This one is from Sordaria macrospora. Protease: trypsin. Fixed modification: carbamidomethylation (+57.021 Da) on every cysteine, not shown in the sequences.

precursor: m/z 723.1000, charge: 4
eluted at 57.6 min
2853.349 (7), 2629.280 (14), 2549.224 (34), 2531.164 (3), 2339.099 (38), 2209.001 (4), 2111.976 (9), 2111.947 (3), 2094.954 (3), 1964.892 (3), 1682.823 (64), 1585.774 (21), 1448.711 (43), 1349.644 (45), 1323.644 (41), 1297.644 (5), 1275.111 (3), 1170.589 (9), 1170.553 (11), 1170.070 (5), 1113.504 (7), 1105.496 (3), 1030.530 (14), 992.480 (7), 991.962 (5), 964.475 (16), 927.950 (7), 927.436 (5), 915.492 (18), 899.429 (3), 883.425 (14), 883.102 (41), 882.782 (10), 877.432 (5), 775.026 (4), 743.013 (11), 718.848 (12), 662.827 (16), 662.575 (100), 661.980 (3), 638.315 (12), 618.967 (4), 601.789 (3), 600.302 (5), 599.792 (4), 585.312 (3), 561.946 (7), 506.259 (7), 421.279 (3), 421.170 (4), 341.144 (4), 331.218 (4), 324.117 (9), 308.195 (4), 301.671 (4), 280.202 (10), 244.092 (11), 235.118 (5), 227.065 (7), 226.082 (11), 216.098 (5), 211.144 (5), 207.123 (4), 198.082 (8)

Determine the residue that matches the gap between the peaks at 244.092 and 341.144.
That is a gap of 97.052, so it matches proline (P) (residue mass 97.053).

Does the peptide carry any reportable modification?
None.

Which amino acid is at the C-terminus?
Arginine, i.e. R.

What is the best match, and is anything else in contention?
QDPPILNEEGNPHVFGDDIAEAAERR [99%]

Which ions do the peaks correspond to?
internal PH-CO: 207.123
internal PI: 211.144
a2+: 216.098
b2-H2O+: 226.082
b2-NH3+: 227.065
internal PH: 235.118
b2+: 244.092
y5++: 301.671
internal PPI: 308.195
b3-NH3+: 324.117
y2+: 331.218
b3+: 341.144
b4-NH3+: 421.170
internal PPIL: 421.279
y5-NH3+: 585.312
y11++: 601.789
prec-NH3++++: 718.848
y24+++: 882.782
y8+: 915.492
y17++: 927.436
y18++: 991.962
y9+: 1030.530
y20++: 1113.504
y21++: 1170.070
y23++: 1275.111
y24++: 1323.644
y12+: 1349.644
y13+: 1448.711
y14+: 1585.774
y15+: 1682.823
y18-H2O+: 1964.892
y19-NH3+: 2094.954
y19+: 2111.976
y20-NH3+: 2209.001
y21+: 2339.099
y23+: 2549.224
y24-NH3+: 2629.280

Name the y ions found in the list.
y2, y5, y8, y9, y11, y12, y13, y14, y15, y17, y18, y19, y20, y21, y23 and y24.

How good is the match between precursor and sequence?
The theoretical m/z is 723.0995, which gives an error of +0.7 ppm.